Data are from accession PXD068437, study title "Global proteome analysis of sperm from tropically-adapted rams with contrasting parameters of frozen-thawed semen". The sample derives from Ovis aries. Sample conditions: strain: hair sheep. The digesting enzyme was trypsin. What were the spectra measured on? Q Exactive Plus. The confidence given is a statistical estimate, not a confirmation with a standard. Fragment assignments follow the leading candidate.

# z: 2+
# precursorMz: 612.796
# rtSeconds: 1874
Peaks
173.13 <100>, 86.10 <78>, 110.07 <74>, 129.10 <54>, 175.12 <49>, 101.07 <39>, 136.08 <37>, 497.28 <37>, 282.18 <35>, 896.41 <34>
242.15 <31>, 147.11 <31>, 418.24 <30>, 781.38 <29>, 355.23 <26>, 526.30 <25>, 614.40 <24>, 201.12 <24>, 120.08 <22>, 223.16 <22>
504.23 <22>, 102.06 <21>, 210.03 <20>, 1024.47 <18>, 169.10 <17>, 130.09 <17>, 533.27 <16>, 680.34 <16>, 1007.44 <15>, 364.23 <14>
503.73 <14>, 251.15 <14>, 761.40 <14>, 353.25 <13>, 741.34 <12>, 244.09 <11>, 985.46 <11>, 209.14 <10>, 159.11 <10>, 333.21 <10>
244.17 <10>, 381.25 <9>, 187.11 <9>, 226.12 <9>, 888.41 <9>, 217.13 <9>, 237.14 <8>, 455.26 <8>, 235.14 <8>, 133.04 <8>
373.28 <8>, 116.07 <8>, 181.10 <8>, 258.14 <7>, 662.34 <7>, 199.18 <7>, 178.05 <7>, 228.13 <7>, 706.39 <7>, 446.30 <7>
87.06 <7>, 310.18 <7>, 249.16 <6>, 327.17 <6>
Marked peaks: [(86.10, "L/I immonium"), (101.07, "Q immonium"), (120.08, "F immonium"), (173.13, "a2"), (175.12, "y1"), (201.12, "b2"), (418.24, "y3"), (503.73, "y8-H2O^2"), (504.23, "y8-NH3^2"), (533.27, "y4"), (680.34, "y5"), (781.38, "y6"), (896.41, "y7"), (1007.44, "y8-NH3"), (1024.47, "y8")]
Best candidate: SLQDTFDKDR
Conf.: firm, 99%
Close rivals: none close
PTMs: none
Chemical formula: C51H81N15O20
Theoretical neutral mass: 1223.5782 Da
Explained intensity: 39%
Cleavages seen: 7 of 9
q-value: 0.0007
Peptide ends: one end was not made by the enzyme
Order taken from the database: S1-L2, K8-D9